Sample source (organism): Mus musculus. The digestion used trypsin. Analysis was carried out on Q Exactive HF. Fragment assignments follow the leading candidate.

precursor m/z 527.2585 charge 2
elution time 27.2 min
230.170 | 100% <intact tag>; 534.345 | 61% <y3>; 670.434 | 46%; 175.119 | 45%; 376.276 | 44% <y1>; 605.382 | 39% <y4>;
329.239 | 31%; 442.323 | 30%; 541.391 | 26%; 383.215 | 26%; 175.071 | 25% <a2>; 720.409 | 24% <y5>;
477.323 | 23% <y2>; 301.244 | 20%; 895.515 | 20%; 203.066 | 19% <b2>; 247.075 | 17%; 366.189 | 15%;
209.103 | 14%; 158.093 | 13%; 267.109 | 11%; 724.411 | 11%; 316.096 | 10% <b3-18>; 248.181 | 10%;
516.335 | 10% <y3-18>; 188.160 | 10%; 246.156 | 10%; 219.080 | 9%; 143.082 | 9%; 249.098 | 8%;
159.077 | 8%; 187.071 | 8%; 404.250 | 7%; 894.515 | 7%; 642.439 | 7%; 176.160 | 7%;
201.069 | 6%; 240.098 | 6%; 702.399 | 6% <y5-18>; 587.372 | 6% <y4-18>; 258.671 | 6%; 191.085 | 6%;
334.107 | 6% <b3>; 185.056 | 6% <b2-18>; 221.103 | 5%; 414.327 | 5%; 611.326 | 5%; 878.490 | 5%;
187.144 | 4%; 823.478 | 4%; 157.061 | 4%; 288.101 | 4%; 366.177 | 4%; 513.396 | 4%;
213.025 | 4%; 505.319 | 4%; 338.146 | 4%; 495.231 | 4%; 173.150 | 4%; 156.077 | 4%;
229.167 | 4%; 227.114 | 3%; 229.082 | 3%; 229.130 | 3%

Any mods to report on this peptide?
Yes, the peptide is modified: a TMT 6/10/11-plex tag on K8.

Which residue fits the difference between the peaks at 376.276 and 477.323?
They sit 101.047 apart, and that matches threonine (T) (residue mass 101.048).

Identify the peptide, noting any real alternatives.
DSMDAGTK(+229.16) (confidence 99%)